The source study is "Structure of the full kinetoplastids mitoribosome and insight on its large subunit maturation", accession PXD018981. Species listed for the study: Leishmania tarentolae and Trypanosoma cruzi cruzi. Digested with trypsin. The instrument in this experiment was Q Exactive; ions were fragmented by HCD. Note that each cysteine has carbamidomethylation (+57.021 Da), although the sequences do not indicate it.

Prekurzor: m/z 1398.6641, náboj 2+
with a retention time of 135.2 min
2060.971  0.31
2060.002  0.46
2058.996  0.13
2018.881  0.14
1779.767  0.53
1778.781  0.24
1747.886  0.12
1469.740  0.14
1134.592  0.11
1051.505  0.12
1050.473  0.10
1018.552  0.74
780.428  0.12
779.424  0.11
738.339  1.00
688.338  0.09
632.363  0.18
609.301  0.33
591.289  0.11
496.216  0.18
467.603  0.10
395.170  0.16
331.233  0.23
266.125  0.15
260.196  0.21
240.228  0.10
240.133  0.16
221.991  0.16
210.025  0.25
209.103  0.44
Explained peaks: 260.196 (y(2) +IK) | 331.233 (y(3) +A) | 632.363 (y(6) +VSD) | 779.424 (y(7) +F) | 1018.552 (y(10) +PAA) | 2058.996 (y(19)) | 209.103 (b(2) +HA) | 266.125 (b(3) +G) | 395.170 (b(4) +E) | 496.216 (b(5) +T) | 609.301 (b(6) +L) | 738.339 (b(7) +E) | 1050.473 (b(10) +PNT) | 1778.781 (b(16)) | 591.289 (b(6)-H2O) | 240.133 (internal PAA)
Possible peptides:
1) HAGETLEPNTMFATYDPAAFVSDAIK (fairly confident, 90%)
Elemental formula: C125H186N30O41S | Theoretical neutral mass: 2795.3112 Da | Error: +0.9 ppm | Backbone bonds with an ion: 12 of 25 | Protein's organism: Leishmania tarentolae | Neutral mass: 2795.314 Da | Stretches of unproven order: H1-A2, P8-T10, M11-D16, P17-A19, V21-D23, I25-K26